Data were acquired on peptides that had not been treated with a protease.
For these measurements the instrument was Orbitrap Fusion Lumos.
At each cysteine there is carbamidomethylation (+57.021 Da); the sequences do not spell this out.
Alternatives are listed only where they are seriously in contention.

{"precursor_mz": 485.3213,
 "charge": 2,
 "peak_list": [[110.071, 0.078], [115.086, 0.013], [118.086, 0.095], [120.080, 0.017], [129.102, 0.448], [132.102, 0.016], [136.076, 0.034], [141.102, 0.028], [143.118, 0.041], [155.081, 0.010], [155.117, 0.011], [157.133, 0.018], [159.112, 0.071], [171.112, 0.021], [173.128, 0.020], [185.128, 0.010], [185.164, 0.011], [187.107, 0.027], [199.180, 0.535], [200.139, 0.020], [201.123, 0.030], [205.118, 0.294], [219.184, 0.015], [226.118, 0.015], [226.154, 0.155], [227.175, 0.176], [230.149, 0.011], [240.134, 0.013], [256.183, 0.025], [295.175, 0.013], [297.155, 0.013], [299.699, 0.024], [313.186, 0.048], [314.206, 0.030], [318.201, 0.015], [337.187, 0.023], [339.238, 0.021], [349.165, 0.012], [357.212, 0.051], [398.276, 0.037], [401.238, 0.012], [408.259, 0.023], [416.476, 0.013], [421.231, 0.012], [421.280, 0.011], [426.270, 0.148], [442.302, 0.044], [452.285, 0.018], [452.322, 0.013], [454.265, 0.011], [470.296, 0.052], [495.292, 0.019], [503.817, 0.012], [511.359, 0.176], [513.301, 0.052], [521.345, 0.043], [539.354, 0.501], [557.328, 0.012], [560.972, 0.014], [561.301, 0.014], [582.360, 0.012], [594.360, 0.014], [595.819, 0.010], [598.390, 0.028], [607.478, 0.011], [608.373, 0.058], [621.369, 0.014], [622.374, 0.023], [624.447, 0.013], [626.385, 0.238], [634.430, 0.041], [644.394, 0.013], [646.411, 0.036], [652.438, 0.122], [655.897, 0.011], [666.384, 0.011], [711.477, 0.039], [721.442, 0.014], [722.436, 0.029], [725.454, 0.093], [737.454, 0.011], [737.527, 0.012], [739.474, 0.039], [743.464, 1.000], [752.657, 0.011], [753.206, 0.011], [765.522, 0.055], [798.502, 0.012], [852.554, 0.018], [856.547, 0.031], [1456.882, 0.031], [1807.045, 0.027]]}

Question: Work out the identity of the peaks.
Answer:
y1: 118.086
SL-CO internal: 173.128
y2-H2O: 187.107
a2: 199.180
SL internal: 201.123
y2: 205.118
PK internal: 226.154
b2: 227.175
PKS-H2O internal: 295.175
PKS internal: 313.186
SLI internal: 314.206
y3: 318.201
LPK internal: 339.238
SLIS internal: 401.238
LPKS internal: 426.270
KSLI internal: 442.302
b4: 452.322
a5: 511.359
b5-H2O: 521.345
b5: 539.354
a6: 624.447
PKSLIS internal: 626.385
b6-H2O: 634.430
y6: 646.411
b6: 652.438
y7-H2O: 725.454
a7: 737.527
y7: 743.464
b7: 765.522
b8: 852.554
y8: 856.547

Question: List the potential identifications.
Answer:
1) ILPKSLISV (0.99)

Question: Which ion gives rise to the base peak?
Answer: m/z 743.464: y7, the last 7 residues (PKSLISV), charge 1+.

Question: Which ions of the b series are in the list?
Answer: b2, b4, b5, b6, b7 and b8.

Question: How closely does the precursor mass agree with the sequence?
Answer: Error +1.1 ppm vs. calculated m/z 485.3208.

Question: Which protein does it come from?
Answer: Interferon gamma receptor 1 (IFNGR1, P15260, Homo sapiens), residues 282 to 290.